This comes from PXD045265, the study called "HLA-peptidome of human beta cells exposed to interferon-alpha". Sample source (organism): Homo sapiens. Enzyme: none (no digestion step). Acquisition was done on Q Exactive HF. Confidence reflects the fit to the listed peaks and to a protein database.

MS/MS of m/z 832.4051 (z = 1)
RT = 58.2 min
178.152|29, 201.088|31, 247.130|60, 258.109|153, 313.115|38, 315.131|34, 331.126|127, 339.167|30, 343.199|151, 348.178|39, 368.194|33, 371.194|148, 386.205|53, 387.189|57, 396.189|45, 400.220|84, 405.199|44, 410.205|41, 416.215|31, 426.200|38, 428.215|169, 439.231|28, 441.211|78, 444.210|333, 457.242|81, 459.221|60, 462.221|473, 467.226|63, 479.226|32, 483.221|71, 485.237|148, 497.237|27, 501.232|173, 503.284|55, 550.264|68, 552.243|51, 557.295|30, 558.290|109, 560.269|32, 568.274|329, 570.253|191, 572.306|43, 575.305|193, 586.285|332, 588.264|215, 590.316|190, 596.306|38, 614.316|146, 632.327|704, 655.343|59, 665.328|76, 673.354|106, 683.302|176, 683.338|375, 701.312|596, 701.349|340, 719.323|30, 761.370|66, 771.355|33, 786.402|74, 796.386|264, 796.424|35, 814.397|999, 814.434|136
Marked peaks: y2 (247.13) | y3 (348.18) | y4 (405.20) | y5 (462.22) | y6 (575.31) | y7 (632.33) | y8 (761.37) | b2 (201.09) | b3 (258.11) | b4 (371.19) | b5 (428.22) | b6 (485.24) | b7 (586.29) | b8 (701.31) | y4-H2O (387.19) | y5-H2O (444.21) | y6-H2O (557.30) | y7-H2O (614.32) | b5-H2O (410.21) | b6-H2O (467.23) | b7-H2O (568.27) | b8-H2O (683.30) | a4 (343.20) | a5 (400.22) | a6 (457.24) | a7 (558.29) | parent-H2O (814.40) | internal GGTD (331.13)
First choice: AEGLGGTDL
Match confidence: 99%
Modified residues: none; Chemical formula: C34H57N9O15; Monoisotopic mass: 831.3974 Da; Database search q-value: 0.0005; Taxon: Homo sapiens; Measured neutral mass: 831.398 Da